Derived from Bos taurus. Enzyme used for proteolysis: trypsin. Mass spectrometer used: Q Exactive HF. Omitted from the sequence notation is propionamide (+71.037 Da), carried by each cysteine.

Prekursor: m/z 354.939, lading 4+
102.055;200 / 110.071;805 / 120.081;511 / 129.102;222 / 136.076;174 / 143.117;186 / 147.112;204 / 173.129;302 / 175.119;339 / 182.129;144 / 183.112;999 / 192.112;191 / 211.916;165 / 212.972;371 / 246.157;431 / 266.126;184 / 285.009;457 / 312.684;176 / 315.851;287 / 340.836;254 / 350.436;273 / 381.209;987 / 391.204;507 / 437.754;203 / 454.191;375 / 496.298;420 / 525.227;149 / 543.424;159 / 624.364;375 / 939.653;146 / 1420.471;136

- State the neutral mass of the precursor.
  The m/z less the proton mass (1.00728), all multiplied by 4, is 1415.727 Da.

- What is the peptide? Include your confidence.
  QVEDALHQLHAR (high)

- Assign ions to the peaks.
  175.12  y1
246.16  y2
192.11  y3++
496.30  y4
624.36  y5
312.68  y5++
381.21  y6++
437.75  y7++
315.85  y8+++
391.20  b10+++
454.19  b4-H2O
525.23  b5-H2O
350.44  p-H2O++++
266.13  internal HQ
102.06  immonium E
110.07  immonium H

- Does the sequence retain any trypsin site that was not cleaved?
  No, none.